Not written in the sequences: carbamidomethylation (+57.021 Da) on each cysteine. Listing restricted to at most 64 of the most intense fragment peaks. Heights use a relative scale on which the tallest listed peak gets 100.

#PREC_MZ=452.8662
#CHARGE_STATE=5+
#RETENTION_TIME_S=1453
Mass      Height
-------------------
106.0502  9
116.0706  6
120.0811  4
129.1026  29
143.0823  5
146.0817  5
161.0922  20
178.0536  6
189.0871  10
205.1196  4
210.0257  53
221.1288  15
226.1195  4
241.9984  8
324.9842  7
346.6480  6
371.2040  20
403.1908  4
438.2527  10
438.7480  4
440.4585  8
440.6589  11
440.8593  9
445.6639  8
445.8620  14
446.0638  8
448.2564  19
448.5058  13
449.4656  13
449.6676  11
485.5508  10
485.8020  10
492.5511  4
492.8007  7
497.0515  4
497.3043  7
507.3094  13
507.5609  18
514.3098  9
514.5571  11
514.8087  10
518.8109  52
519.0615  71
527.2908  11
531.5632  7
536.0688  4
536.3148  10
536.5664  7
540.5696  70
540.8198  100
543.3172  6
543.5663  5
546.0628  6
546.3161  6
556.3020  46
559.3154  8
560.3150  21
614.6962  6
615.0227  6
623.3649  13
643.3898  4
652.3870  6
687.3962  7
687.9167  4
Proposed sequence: TSSSRAVVVKKIETRDGKLVS
Certainty: 90%
Modifications: none
Calculated mass: 2259.2910 Da
Precursor mass error: +1.6 ppm
Explained intensity: 11%
Bond coverage: 6 of 20
Organism: Homo sapiens
Neutral mass: 2259.295 Da
Stretches of unproven order: T1-S2, S3-K10, I12-E13, T14-L19
Identified fragments: 161.09: a2, 623.36: y11++, 449.47: precursor-NH3^5, 449.67: precursor-NH3^5 iso1, 189.09: b2, 438.25: y8++, 106.05: y1, 559.32: y10++, 205.12: y2

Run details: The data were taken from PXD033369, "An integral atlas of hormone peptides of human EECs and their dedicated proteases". The sample is from Homo sapiens. Sample conditions: genotype: wild type. Protease treatment was omitted before the peptides were measured. Analysis was carried out on Orbitrap Exploris 480.